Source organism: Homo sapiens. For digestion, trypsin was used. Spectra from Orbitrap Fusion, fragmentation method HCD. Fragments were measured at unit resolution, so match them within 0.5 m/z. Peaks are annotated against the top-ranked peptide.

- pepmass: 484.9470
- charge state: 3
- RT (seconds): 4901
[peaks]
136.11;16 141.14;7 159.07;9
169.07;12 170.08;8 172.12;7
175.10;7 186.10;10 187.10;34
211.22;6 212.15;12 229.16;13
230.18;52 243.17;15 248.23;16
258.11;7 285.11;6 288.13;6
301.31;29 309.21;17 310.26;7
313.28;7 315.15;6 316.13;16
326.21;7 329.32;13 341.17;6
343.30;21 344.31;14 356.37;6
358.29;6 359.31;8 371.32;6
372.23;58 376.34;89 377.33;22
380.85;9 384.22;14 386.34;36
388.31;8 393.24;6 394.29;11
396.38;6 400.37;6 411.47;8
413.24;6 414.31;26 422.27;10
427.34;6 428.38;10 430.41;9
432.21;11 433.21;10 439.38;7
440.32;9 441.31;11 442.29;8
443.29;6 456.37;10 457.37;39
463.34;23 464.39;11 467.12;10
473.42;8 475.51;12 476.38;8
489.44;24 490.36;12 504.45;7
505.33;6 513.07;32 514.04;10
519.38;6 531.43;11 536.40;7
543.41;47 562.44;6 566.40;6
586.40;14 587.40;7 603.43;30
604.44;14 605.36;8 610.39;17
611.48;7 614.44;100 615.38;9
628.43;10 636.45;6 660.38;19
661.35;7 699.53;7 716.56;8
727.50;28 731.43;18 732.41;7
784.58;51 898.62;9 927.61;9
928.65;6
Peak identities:
376.34,y1 +K[TMT6plex]
489.44,y2 +I
603.43,y3 +N
716.56,y4 +I
927.61,y6 +PN
513.07,y7^2 +P
187.10,b2 +[Acetyl]-SG
316.13,b3 +E
358.29,y1-H2O
586.40,y3-NH3
699.53,y4-NH3
169.07,b2-H2O
159.07,a2
288.13,a3
377.33,y1 13C
587.40,y3-NH3 13C
604.44,y3 13C
928.65,y6 13C
Leading candidate: [Acetyl]-SGELPPNINIK[TMT6plex] [secure, 99%]
Mods: acetylation on the N-terminus and a TMT 6/10/11-plex tag on K11
Elemental formula: C62[13C]4H110N15[15N]O20
Theoretical neutral mass: 1451.8187 Da
Error: +0.3 ppm
Share of listed intensity explained: 23%
Cleavages seen: 8 of 10
Source protein: Sideroflexin-1 (SFXN1, Q9H9B4)
Organism: Homo sapiens